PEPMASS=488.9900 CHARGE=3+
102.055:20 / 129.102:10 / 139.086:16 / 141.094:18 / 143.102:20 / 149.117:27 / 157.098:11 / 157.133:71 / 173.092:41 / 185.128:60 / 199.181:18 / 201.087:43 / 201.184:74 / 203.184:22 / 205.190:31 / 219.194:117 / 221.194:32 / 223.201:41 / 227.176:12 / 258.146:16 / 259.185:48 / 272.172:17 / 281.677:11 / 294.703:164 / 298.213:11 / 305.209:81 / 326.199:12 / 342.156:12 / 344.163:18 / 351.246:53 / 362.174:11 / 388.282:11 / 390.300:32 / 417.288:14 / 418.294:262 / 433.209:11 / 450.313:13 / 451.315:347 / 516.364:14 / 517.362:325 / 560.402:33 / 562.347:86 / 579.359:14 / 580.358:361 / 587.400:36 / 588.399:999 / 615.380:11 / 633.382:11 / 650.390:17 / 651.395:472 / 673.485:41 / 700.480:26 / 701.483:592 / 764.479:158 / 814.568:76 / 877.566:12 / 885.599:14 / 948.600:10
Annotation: y1 +K[+304.2054] 451.315 | y2 +E 580.358 | y3 +A 651.395 | y3^2 326.199 | y4 +L 764.479 | y5 +I 877.566 | y6 +A 948.600 | b1 +[+304.2054]-I 418.294 | b2 +V 517.362 | b3 +A 588.399 | b4 +I 701.483 | b5 +L 814.568 | b6 +A 885.599 | y2-18 562.347 | y2-18^2 281.677 | y3-18 633.382 | a1 390.300 | a3 560.402 | a4 673.485 | internal AI-28 157.133 | internal AE-28 173.092 | internal AI 185.128 | internal IL-28 199.181 | internal AE 201.087 | internal IL 227.176 | internal AIL 298.213 | imm E 102.055 | whole tag 305.209
Best match: [+304.2054]-IVAILAEK[+304.2054] - very high
Modifications: an iTRAQ 8-plex tag on the N-terminus and an iTRAQ 8-plex tag on K8
Chemical formula: C54[13C]14H121N15[15N]2O17
Backbone bonds with an ion: 7 of 7
Protein: MI domain-containing protein (PHATRDRAFT_47943, B7G5G1)
Location: 1043-1050
Protein's organism: Phaeodactylum tricornutum

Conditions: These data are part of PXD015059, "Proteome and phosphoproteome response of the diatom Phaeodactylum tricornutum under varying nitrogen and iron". The sample comes from Phaeodactylum tricornutum. Experimental condition: material: cells. Proteins were cut into peptides with trypsin. Source instrument: LTQ Orbitrap Velos.